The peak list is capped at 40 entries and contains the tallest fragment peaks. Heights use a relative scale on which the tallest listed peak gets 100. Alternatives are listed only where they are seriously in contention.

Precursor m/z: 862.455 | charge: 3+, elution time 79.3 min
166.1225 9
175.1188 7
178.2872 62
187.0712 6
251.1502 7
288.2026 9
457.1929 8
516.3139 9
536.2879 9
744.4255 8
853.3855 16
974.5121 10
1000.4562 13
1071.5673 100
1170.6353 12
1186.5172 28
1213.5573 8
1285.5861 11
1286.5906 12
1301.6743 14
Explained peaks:
m/z 175.12: y1
m/z 536.29: y9++
m/z 1071.57: y9
m/z 1170.64: y10
Top hit: MNMQITKILNNNVVVVIDDQQR
How sure: weak

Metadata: The sample under study is from Escherichia coli. Sample conditions: run type: fraction series; strain: K12; material: affinity pull-down eluate from cell lysate; genotype: SPA-tagged nusG; treatment: anti-FLAG pull-down, bait NusG; extract: sulfo-SDA crosslinked tryptic peptides, peptide size exclusion fraction; fraction: SEC fraction 06. For digestion, trypsin was used. Instrument: Orbitrap Fusion Lumos.